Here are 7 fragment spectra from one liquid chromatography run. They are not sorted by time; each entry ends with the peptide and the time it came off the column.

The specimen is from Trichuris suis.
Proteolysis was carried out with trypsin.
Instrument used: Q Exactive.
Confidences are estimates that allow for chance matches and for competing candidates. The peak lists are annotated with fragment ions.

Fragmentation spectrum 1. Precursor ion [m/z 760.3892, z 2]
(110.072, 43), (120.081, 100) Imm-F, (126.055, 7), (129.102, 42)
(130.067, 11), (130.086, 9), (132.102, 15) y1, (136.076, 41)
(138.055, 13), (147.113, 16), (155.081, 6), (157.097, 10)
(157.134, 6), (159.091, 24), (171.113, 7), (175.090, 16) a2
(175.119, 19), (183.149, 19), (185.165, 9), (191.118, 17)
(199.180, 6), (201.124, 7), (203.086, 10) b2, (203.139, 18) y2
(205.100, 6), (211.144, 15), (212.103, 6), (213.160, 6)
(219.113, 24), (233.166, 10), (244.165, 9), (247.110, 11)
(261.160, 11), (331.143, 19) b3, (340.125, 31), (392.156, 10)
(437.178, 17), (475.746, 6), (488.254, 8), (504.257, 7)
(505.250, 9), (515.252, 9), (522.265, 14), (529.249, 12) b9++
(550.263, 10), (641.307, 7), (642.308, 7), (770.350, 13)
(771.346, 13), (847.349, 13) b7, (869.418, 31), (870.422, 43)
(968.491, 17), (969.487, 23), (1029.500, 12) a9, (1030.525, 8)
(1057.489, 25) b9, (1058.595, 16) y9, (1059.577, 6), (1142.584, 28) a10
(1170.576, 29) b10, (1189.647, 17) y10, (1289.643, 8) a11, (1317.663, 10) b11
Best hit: MAQMNDRPIIFAL 99%
Elution time: 38.2 minutes

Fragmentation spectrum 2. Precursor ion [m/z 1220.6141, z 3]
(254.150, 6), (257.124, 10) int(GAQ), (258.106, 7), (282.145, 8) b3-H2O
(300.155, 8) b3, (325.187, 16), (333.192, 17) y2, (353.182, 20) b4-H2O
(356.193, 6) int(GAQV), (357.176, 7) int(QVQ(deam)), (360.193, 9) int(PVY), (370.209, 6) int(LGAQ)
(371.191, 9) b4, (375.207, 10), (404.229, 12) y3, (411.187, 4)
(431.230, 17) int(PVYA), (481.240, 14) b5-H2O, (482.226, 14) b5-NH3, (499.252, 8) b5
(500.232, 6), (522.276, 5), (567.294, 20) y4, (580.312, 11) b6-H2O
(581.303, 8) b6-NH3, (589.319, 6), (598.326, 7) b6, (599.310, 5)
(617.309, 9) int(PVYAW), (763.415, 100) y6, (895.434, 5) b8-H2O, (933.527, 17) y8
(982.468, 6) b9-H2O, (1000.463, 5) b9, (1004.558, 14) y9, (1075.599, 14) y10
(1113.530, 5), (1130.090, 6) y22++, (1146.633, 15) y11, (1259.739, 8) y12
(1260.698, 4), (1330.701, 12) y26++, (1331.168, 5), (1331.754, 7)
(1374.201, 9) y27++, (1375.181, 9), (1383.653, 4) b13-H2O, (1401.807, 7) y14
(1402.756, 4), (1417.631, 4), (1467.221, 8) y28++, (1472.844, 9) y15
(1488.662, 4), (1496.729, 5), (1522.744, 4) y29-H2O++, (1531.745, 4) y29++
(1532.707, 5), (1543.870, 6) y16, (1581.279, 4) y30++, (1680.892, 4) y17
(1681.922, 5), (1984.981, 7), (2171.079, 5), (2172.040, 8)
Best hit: ELGAQVQ(deam)WSSSNIFSTQDHAAAALAAAGIPVYAWK 95%
Elution time: 44.4 minutes

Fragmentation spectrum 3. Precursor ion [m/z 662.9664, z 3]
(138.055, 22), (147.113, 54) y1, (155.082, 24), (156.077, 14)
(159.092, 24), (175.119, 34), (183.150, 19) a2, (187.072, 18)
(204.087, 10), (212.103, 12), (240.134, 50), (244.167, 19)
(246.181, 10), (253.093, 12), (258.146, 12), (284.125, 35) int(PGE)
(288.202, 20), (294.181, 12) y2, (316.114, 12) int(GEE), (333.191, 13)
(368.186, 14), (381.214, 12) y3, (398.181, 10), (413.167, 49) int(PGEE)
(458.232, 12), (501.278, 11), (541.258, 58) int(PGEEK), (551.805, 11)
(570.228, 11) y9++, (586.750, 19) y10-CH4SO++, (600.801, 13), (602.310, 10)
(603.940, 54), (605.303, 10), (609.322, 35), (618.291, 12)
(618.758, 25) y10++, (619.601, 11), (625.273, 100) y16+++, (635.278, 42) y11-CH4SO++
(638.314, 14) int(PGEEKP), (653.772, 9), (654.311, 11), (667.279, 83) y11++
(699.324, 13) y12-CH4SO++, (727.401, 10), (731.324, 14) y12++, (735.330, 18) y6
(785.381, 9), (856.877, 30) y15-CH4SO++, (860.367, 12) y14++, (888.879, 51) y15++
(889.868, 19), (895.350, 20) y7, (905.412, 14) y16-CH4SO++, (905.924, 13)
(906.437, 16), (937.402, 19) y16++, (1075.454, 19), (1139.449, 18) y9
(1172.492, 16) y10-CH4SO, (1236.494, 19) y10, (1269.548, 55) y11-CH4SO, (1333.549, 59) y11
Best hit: IPGEEKPPPM(ox)C(cam)GHC(cam)SFK 95% / IPGEEKPPP(ox)MC(cam)GHC(cam)SFK 5%
The fragments leave the site open.
Elution time: 21.7 minutes

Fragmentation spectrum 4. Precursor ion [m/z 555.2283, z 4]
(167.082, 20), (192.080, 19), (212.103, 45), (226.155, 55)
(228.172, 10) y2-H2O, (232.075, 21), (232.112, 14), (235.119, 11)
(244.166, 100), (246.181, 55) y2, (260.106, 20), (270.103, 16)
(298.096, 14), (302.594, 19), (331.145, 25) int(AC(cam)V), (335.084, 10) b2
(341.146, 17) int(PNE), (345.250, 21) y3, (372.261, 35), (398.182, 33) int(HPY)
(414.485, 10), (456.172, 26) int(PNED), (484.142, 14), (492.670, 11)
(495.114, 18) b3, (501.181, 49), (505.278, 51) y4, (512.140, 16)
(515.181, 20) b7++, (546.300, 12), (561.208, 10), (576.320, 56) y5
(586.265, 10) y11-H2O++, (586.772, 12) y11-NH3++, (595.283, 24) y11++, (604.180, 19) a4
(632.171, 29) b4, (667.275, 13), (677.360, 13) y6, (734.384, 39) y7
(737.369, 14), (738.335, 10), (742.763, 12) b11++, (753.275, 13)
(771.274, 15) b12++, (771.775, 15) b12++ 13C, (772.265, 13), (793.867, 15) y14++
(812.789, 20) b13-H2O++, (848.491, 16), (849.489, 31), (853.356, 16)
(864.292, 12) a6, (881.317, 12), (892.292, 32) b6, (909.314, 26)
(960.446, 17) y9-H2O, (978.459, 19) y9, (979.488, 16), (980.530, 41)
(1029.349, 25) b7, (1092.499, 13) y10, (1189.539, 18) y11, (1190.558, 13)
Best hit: C(pam)C(cam)C(cam)HPYHPNEDGTAC(cam)VVK 90%
Elution time: 21.4 minutes

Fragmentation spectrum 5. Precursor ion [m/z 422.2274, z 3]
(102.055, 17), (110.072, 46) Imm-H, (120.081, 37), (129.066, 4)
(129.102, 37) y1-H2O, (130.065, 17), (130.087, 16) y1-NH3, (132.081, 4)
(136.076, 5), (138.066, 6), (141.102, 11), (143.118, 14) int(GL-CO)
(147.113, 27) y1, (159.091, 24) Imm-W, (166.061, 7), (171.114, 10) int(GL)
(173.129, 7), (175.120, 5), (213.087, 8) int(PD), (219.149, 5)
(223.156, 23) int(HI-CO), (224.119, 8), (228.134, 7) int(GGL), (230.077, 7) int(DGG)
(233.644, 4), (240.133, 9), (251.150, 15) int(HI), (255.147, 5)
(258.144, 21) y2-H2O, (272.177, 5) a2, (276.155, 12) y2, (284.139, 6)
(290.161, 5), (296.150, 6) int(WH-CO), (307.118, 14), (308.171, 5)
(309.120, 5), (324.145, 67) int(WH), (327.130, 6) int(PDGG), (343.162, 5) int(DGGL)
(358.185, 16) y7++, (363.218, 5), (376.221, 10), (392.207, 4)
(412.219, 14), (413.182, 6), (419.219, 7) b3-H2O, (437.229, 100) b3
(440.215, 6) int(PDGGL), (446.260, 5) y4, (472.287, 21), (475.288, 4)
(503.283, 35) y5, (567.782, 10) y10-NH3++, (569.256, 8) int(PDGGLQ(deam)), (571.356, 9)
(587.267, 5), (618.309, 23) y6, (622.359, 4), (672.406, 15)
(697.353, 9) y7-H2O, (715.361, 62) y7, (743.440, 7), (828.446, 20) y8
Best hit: IWHIPDGGLQ(deam)K 99%
Elution time: 30.0 minutes

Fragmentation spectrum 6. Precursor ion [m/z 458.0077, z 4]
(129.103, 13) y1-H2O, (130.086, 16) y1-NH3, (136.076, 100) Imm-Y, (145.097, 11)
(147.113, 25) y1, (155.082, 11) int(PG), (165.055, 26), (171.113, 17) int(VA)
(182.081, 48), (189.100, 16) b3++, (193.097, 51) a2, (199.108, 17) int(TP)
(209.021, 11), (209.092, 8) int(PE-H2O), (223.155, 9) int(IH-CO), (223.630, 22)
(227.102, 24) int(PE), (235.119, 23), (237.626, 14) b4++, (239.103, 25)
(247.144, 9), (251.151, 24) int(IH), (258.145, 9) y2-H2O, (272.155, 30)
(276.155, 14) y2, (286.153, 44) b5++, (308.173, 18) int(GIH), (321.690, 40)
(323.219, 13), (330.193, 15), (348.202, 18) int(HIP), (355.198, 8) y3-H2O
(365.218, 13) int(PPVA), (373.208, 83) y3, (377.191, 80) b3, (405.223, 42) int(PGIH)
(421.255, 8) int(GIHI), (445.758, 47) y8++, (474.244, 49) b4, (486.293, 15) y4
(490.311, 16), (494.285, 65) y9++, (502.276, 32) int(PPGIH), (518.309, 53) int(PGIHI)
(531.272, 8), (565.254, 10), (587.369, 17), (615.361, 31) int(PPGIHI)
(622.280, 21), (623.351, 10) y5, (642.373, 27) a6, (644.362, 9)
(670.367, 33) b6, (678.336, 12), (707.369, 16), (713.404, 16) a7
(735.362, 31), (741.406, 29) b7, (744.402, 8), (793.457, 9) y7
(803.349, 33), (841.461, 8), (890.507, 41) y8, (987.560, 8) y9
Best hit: GYRPPVATPPGIHIPEK 99%
Elution time: 28.2 minutes

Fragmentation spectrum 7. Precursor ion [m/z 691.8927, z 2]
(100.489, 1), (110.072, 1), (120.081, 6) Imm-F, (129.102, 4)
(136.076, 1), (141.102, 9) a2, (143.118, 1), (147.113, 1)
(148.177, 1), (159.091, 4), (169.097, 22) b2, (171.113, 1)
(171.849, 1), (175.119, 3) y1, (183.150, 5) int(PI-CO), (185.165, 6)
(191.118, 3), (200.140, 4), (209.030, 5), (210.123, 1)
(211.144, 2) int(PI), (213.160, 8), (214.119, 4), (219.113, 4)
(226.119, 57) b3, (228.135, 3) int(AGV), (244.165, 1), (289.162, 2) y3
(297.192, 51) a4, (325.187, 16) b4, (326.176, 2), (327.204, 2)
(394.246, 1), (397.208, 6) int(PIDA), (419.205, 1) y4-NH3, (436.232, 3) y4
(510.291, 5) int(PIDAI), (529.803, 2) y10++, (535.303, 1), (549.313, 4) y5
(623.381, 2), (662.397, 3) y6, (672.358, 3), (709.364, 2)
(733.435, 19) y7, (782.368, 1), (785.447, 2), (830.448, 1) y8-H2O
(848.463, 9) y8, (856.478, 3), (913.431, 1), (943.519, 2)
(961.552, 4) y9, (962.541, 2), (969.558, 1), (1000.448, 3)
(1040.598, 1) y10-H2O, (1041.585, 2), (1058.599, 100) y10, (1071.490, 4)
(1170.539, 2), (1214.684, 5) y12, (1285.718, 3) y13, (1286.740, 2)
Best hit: PAGVPIDAIIFGGR 99%
Elution time: 38.9 minutes